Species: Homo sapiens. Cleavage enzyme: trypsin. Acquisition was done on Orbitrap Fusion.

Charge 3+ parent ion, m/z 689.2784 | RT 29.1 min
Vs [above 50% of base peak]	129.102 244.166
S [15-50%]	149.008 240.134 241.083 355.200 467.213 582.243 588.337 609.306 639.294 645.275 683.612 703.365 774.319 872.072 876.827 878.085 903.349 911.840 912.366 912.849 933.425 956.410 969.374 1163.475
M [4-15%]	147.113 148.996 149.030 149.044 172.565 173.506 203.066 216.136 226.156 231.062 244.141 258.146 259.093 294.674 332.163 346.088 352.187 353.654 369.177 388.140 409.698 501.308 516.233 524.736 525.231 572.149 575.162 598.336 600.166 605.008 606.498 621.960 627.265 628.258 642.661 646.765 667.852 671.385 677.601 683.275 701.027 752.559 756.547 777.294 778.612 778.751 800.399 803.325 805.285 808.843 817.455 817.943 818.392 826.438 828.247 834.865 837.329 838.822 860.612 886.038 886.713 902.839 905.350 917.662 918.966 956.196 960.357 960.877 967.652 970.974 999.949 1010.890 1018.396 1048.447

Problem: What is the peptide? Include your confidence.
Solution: KEEEEEEDDDDDSKEPK
Assignment confidence: 0.99

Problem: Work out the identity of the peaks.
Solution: 147.113 y1, 244.166 y2, 501.308 y4, 588.337 y5, 294.674 y5++, 703.365 y6, 352.187 y6++, 818.392 y7, 409.698 y7++, 933.425 y8, 467.213 y8++, 1048.447 y9, 1163.475 y10, 582.243 y10++, 646.765 y11++, 969.374 y16++, 258.146 b2, 516.233 b4, 645.275 b5, 774.319 b6, 1018.396 b8, 911.840 b15++, 960.357 b16++, 129.102 y1-H2O, 226.156 y2-H2O, 355.200 y3-H2O, 240.134 b2-H2O, 369.177 b3-H2O, 627.265 b5-H2O, 902.839 b15-H2O++, 683.275 parent-H2O+++, 683.612 parent-NH3+++, 203.066 internal DS, 216.136 internal SK, 231.062 internal DD, 241.083 internal EE-H2O, 259.093 internal EE, 346.088 internal DDD

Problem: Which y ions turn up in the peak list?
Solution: y1, y2, y4, y5, y6, y7, y8, y9, y10, y11 and y16.